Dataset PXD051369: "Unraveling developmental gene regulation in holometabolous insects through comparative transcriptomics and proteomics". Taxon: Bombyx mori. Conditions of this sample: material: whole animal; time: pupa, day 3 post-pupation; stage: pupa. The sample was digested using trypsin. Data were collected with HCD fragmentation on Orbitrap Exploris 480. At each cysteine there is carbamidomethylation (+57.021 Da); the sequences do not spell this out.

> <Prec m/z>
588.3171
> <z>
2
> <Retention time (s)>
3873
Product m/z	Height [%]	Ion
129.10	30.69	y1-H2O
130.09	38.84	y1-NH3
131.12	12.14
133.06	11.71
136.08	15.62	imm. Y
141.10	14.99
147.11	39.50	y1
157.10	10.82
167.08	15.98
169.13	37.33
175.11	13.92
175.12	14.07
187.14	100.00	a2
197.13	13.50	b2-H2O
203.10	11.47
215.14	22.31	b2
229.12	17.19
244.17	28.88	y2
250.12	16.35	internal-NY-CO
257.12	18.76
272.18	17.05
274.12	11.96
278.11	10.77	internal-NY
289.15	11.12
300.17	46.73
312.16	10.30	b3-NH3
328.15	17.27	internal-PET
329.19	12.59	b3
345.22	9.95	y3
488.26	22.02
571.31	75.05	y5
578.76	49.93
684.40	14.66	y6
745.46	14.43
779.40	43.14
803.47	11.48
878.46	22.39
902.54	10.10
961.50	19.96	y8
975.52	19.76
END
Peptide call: TLNYIPETPK
Match confidence: very strong, 99%
Elemental formula: C54H86N12O17; Calculated mass: 1174.6234 Da; Explained intensity: 51%; Bonds covered: 7 of 9